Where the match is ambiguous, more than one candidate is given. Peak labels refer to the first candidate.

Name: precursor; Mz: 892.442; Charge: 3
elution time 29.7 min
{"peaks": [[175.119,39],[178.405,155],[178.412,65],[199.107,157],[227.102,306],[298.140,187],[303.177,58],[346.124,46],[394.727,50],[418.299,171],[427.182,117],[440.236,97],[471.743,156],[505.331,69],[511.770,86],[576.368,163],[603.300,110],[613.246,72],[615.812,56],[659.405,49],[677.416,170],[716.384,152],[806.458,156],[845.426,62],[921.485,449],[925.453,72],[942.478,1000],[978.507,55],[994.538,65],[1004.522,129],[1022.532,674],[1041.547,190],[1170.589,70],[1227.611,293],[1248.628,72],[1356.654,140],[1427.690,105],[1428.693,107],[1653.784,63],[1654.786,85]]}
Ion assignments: {"y1": 175.119, "y2": 303.177, "y3": 440.236, "y4": 603.300, "y5": 716.384, "y6": 845.426, "y7": 942.478, "y7 2+": 471.743, "y8": 1041.547, "y9": 1170.589, "y10": 1227.611, "y11": 1356.654, "y12": 1427.690, "y14": 1653.784, "b1": 418.299, "b2": 505.331, "b3": 576.368, "b4": 677.416, "b5": 806.458, "b6": 921.485, "b7": 1022.532, "b9": 1248.628, "y7-NH3": 925.453, "b4-H2O": 659.405, "b7-H2O": 1004.522, "a7": 994.538, "internal-TP": 199.107, "internal-PE": 227.102, "internal-PEA": 298.140, "internal-TED": 346.124, "internal-PEAE": 427.182, "internal-PEAEGE": 613.246, "y12 isotope": 1428.693, "y14 isotope": 1654.786}
Rank 1: (tmtpro)-ISATEDTPEAEGEVPELYHQR (prob. 99%)
Modified residues: a TMTpro tag on the N-terminus
Backbone bonds with an ion: 19 of 20
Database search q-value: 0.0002
Neutral mass: 2674.304 Da
Residues the ladder does not order: P8-E9

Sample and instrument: The sample originates from Homo sapiens. The proteins had been digested by trypsin. MS instrument: Orbitrap Fusion Lumos | fragmentation: HCD.